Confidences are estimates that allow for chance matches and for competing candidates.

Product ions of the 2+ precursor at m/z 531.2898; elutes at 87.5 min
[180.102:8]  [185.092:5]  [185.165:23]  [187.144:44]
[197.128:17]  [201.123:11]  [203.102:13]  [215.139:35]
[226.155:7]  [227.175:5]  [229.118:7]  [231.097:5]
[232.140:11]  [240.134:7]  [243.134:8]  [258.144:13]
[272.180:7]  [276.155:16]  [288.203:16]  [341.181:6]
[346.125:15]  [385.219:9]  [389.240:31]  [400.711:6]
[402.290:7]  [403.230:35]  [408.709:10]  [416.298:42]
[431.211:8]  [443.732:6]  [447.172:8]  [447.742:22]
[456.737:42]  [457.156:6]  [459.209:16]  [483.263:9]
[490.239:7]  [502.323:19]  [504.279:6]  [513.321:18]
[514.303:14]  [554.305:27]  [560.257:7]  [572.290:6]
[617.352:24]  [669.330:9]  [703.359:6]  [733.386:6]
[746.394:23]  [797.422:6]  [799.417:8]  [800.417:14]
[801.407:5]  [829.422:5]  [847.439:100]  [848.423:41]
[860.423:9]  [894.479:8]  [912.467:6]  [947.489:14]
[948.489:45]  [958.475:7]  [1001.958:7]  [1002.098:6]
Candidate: LTTEDILEK
Reliability: 99%
Other candidates: none close
Molecular formula: C46H80N10O18
Calculated monoisotopic mass: 1060.5652 Da
Intensity explained: 42%
Backbone bonds with an ion: 7 of 8
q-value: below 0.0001
Source protein: Transketolase, C-terminal subunit (CT0804, Q8KE86)
Protein's organism: Chlorobaculum tepidum
Precursor neutral mass: 1060.565 Da
Annotated peaks: 187.144: a2, 197.128: b2-H2O, 215.139: b2, 258.144: y2-H2O, 276.155: y2, 346.125: internal-TED, 389.240: y3, 447.172: internal-TTED, 459.209: internal-TEDI, 502.323: y4, 560.257: b5, 617.352: y5, 746.394: y6, 829.422: y7-H2O, 847.439: y7, 948.489: y8

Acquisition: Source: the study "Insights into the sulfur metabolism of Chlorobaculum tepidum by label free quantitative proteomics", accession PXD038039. Taxon: Chlorobaculum tepidum TLS. Sample conditions: material: whole cell lysate; time: 40 hours post incubation. The digest was prepared with trypsin. Peptide fragmentation: HCD.